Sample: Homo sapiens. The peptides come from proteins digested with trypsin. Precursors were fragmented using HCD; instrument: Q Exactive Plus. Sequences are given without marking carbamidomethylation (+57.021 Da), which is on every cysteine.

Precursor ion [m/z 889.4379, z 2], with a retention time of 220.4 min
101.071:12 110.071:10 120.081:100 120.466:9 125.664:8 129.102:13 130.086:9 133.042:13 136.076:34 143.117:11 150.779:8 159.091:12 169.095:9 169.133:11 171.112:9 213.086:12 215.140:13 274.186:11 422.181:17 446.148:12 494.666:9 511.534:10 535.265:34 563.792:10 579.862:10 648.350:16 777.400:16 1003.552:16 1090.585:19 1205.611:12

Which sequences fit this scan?
GLGTDEDSLIEIICSR
Posterior probability: 0.99

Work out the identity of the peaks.
imm(C(cam)) at 133.042; a(2) at 143.117; b(2) at 171.112; y(3) at 422.181; y(4) at 535.265; y(5) at 648.350; y(6) at 777.400; y(8) at 1003.552; y(9) at 1090.585; y(10) at 1205.611

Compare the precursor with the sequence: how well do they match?
The computed m/z is 889.4355; the error is therefore +2.7 ppm.

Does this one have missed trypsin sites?
Count: 0.

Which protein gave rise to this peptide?
Annexin A2 (ANXA2, P07355), residues 120 to 135 (other genes whose proteins hold it: 1).

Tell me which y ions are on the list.
y3, y4, y5, y6, y8, y9 and y10.